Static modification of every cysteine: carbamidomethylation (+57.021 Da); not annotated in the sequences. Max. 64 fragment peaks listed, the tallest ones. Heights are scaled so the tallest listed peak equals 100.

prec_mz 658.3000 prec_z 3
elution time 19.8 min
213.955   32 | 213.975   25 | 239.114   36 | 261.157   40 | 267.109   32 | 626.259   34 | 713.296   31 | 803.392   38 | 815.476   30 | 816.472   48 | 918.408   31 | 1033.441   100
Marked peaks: 261.157 (y3) | 803.392 (y8) | 918.408 (y9) | 1033.441 (y10) | 267.109 (b2) | 626.259 (b7) | 713.296 (b8) | 239.114 (a2)
Sequence: HEGSSGASKVDDIDQADGGK
Estimated probability: 90%
Modifications: none; Intensity explained: 72%; Bonds covered: 7 of 19; Measured neutral mass: 1971.878 Da; Residues the ladder does not order: H1-E2, G3-A7, K9-V10, I13-D17, G18-K20

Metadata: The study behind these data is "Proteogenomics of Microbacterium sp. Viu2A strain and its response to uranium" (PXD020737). The sample is from Microbacterium sp. Experimental condition: strain: Viu2A. Digestion enzyme: trypsin. Acquired on Q Exactive HF.